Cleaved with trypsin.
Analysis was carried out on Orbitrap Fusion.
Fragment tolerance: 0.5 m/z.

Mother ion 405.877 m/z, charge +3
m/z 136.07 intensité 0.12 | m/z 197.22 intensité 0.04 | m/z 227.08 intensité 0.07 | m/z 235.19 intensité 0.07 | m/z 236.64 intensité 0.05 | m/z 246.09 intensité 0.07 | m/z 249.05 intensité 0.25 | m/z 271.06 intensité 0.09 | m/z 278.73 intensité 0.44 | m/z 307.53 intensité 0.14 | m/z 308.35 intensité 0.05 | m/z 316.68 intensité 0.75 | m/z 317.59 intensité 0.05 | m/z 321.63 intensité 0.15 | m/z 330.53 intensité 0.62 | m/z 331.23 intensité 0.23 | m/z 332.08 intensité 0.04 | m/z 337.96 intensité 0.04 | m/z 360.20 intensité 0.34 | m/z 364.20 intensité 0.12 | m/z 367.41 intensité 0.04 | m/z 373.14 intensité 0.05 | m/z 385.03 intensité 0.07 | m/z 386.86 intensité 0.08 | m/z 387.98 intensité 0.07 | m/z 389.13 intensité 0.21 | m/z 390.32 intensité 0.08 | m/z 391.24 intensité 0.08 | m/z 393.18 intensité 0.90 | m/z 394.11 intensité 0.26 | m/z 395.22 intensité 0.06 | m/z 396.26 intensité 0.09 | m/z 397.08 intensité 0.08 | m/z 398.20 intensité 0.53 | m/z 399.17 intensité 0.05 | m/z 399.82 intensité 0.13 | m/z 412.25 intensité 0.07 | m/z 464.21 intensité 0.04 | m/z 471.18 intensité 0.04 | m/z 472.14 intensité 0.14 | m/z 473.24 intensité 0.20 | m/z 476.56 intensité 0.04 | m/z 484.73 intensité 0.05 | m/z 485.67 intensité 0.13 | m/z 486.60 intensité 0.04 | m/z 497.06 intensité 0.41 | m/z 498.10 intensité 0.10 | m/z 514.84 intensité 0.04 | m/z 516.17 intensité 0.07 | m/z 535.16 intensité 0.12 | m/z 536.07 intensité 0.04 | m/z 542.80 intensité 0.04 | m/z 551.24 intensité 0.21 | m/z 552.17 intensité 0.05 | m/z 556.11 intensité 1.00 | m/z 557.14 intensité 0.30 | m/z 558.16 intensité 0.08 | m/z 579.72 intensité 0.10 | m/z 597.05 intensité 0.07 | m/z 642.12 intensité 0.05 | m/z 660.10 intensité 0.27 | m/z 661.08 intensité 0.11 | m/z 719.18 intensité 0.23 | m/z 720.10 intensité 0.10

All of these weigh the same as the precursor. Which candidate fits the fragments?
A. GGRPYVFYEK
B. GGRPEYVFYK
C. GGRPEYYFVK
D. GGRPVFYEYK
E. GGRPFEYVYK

C, that is, GGRPEYYFVK. Matches (b and y ions) = 8 for A, 14 for B, 19 for C, 8 for D and 7 for E.

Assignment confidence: very high, 99%
Fragment assignments: y(4)+ at 556.11, y(3)+ at 393.18, b(6)++ at 330.53, y(4)++ at 278.73, b(5)+ at 497.06, y(5)++ at 360.20, y(4)+ 13C at 557.14, b(6)+ at 660.10, y(3)+ 13C at 394.11, b(5)++ at 249.05, y(5)+ at 719.18, y(8)++ at 551.24, y(7)++ at 473.24, b(6)-H2O++ at 321.63, b(8)++ at 485.67, precursor-H2O+++ at 399.82, b(9)++ at 535.16, b(6)+ 13C at 661.08, y(9)++ at 579.72, b(5)+ 13C at 498.10, y(5)+ 13C at 720.10, b(3)+ at 271.06, y(9)+++ at 386.86, y(2)+ at 246.09, b(6)-H2O+ at 642.12